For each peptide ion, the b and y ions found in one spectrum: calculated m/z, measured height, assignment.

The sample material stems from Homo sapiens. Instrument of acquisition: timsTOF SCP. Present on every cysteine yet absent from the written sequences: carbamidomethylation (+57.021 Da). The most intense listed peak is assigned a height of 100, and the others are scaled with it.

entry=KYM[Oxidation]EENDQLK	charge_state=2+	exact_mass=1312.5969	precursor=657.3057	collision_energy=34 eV
260.197/54 [y2]
292.166/43 [b2]
503.282/100 [y4]
568.244/48 [b4]
617.325/43 [y5]
697.286/59 [b5]
746.368/41 [y6]
875.411/40 [y7]
926.356/67 [b7]
1022.446/39 [y8]
1054.415/29 [b8]
1167.499/37 [b9]

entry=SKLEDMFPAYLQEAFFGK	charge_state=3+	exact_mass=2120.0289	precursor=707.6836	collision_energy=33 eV
329.218/25 [b3]
351.203/59 [y3]
413.708/100 [y7^2+]
458.261/38 [b4]
498.271/33 [y4]
569.308/41 [y5]
573.288/48 [b5]
648.321/52 [b11^2+]
698.351/62 [y6]
704.328/28 [b6]
712.350/61 [b12^2+]
826.409/34 [y7]
851.397/21 [b7]
939.493/38 [y8]
959.458/41 [b16^2+]
1017.506/27 [y17^2+]
1019.487/33 [b9]

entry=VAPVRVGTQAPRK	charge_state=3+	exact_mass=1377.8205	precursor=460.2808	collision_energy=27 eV
400.267/18 [y3]
471.304/17 [y4]
506.804/12 [y9^2+]
523.335/10 [b5]
556.338/30 [y10^2+]
599.362/15 [y5]
604.865/100 [y11^2+]
616.865/13 [b12^2+]
640.383/67 [y12^2+]
700.410/11 [y6]
757.432/9 [y7]
856.500/9 [y8]
908.531/6 [b9]

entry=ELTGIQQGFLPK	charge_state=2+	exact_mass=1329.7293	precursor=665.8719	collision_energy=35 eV
243.134/73 [b2]
244.166/84 [y2]
357.250/25 [y3]
401.203/100 [b4]
561.340/67 [y5]
689.398/72 [y6]
817.457/50 [y7]
827.426/61 [b8]
930.541/71 [y8]
987.562/46 [y9]
1088.610/19 [y10]

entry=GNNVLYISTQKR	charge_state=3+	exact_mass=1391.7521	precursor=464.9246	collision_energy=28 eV
303.214/86 [y2]
366.722/96 [y6^2+]
431.272/99 [y3]
448.253/74 [y7^2+]
532.320/77 [y4]
554.330/81 [y9^2+]
611.351/20 [y10^2+]
619.352/100 [y5]
732.436/71 [y6]
895.500/79 [y7]
1008.584/65 [y8]

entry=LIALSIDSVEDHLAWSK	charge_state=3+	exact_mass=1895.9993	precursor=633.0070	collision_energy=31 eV
298.213/78 [b3]
411.297/31 [b4]
420.224/75 [y3]
643.804/76 [y11^2+]
700.346/58 [y12^2+]
743.862/100 [y13^2+]
835.923/35 [y15^2+]
856.431/51 [y7]
985.474/41 [y8]
1084.542/39 [y9]